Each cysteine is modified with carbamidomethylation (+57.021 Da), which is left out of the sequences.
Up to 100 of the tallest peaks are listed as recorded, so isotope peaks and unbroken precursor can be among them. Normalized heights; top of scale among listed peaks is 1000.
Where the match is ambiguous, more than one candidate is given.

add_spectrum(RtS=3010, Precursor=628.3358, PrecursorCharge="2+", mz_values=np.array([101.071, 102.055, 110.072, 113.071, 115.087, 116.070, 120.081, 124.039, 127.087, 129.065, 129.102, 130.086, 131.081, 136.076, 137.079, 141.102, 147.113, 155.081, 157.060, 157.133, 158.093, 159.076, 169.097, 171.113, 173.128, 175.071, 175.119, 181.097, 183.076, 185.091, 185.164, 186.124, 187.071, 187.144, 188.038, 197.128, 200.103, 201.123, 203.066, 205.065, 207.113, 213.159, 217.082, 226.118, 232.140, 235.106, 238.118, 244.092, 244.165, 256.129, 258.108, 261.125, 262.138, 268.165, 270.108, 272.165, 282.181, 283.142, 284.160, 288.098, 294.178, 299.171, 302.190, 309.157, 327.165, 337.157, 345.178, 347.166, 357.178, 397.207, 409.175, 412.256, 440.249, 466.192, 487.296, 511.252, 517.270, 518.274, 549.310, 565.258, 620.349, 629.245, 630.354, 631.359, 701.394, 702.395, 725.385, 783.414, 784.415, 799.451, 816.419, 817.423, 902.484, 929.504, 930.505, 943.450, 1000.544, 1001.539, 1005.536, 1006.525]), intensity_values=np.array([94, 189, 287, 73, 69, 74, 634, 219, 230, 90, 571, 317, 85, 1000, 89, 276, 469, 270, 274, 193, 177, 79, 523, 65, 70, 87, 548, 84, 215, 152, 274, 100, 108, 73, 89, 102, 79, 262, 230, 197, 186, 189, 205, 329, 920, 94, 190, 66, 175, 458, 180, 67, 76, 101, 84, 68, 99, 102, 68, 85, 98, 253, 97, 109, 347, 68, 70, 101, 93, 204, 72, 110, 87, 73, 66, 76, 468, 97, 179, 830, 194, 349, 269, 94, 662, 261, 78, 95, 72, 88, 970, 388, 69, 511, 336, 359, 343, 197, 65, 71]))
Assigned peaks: y(1)+ 175.119 | y(2)+ 232.140 | y(3)+ 347.166 | y(5)+ 517.270 | y(6)+ 630.354 | y(7)+ 701.394 | y(8)+ 816.419 | y(9)+ 929.504 | y(10)+ 1000.544 | b(2)+ 159.076 | b(3)+ 256.129 | b(4)+ 327.165 | b(5)+ 440.249 | y(1)-NH3+ 158.093 | b(3)-H2O+ 238.118 | b(4)-H2O+ 309.157 | b(11)-H2O+ 1006.525 | a(2)+ 131.081 | a(4)+ 299.171 | a(5)+ 412.256 | int. GPA 226.118 | int. PAI 282.181 | int. DAIG 357.178 | int. PAID 397.207 | y(5)+ 13C 518.274 | y(6)+ 13C 631.359 | y(7)+ 13C 702.395 | y(8)+ 13C 817.423 | y(9)+ 13C 930.505 | y(10)+ 13C 1001.539
What it could be:
  TGPAIDAIGIDGR (0.99)
Calculated mass: 1254.6568 Da
Source protein: Aspartyl protease (PTTT1_LOCUS18853, A0A8J9TBA1)
Species: Phaeodactylum tricornutum
Neutral mass: 1254.657 Da
Stretches of unproven order: T1-G2, G9-I10

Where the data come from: The sample was prepared from Phaeodactylum tricornutum. Experimental condition: strain: Pt1 CCMP2561; material: cells; time: 7 days. For digestion, trypsin was used. Spectra were acquired by HCD fragmentation; the instrument was Q Exactive HF.